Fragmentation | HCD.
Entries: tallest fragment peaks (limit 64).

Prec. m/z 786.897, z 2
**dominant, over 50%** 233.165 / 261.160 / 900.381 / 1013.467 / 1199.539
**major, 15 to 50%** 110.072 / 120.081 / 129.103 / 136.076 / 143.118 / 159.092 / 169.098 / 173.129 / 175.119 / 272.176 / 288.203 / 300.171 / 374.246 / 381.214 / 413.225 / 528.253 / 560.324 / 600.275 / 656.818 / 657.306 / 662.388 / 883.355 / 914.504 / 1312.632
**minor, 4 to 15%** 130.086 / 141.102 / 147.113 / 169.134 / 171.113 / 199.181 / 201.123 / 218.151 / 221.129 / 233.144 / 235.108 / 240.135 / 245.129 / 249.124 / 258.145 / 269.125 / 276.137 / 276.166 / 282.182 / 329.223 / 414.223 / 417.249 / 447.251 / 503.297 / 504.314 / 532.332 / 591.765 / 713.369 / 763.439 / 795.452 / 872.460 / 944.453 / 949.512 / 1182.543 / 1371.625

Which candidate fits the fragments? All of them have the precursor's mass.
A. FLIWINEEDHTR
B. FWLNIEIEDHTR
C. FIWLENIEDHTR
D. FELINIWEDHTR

Selected: A, FLIWINEEDHTR. Compare the matched b and y ions: 13 for A, 6 for B, 11 for C and 6 for D.

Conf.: confident
Fragment ions:
y1 175.119
y2 276.166
y3 413.225
y4 528.253
y7 900.381
y8 1013.467
y9 1199.539
y9++ 600.275
y10 1312.632
y10++ 656.818
b2 261.160
b3 374.246
b4 560.324
y7-NH3 883.355
y9-NH3++ 591.765
a2 233.165
a4 532.332
int. IW-CO 272.176
int. IW 300.171
imm H 110.072
imm F 120.081
imm W 159.092